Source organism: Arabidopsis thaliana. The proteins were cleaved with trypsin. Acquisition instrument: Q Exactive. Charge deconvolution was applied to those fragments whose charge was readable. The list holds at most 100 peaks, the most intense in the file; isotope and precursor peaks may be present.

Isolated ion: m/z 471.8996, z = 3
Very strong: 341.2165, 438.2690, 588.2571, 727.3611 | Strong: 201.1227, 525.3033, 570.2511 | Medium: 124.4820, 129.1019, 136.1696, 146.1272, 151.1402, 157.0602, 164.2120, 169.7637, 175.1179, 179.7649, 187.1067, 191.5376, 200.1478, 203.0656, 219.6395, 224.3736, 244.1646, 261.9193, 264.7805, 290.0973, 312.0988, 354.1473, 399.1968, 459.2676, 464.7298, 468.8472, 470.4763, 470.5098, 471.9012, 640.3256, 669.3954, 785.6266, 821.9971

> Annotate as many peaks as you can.
y2 +PK (244.16), y3 +P (341.22), y4 +P (438.27), y4^2 (219.64), y5 +S (525.30), y6 +D (640.33), y7 +S (727.36), b5 (588.26), y1-18 (129.10), b5-18 (570.25), precursor^3 (471.90), internal SV (187.11), internal DS (203.07), internal SDS (290.10)

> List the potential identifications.
KQEDSVSDSPPPK (very high)

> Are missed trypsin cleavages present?
No cut occurred after K1, so the count is 1.